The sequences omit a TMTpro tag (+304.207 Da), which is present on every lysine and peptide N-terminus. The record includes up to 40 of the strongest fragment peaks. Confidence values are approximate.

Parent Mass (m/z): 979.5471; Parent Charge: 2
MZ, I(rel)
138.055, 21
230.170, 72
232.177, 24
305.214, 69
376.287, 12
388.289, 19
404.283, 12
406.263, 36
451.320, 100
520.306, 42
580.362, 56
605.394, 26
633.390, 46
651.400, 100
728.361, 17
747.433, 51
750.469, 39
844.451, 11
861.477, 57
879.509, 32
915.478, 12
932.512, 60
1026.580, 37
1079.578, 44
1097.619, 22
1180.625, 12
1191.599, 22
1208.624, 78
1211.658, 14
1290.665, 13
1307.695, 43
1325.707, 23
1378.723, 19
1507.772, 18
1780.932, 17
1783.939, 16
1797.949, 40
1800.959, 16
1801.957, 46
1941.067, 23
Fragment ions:
- y_1, 451.320
- y_2, 580.362
- y_3, 651.400
- y_4, 750.469
- y_5, 879.509
- y_6, 1026.580
- y_7, 1097.619
- y_8, 1211.658
- y_9, 1325.707
- b_1, 406.263
- b_2, 520.306
- b_3, 633.390
- b_4, 747.433
- b_5, 861.477
- b_6, 932.512
- b_7, 1079.578
- b_8, 1208.624
- b_9, 1307.695
- b_10, 1378.723
- b_11, 1507.772
- b_5-NH3, 844.451
- b_6-NH3, 915.478
- b_8-NH3, 1191.599
- b_9-NH3, 1290.665
- a_3, 605.394
- a_8, 1180.625
- tag ion, 305.214
Peptide: TNLNNAFEVAEK, 99%
Backbone bonds with an ion: 11 of 11
From protein: Alpha-actinin-4 (Actn4, P57780)
Position in protein: 223-234
Organism: Mus musculus
Order not fixed by the main ion series: none

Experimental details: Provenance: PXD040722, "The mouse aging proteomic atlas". The biological material was derived from Mus musculus. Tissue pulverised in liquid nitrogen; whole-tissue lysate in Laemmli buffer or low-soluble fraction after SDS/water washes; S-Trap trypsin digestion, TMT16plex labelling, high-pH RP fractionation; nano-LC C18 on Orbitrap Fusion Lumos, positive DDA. Sample details: strain: C57BL/6J; genotype: wild type; mixed in run: ages 6, 15, 24 and 30 months. Protein digestion was performed with trypsin. Instrument used: Orbitrap Fusion Lumos.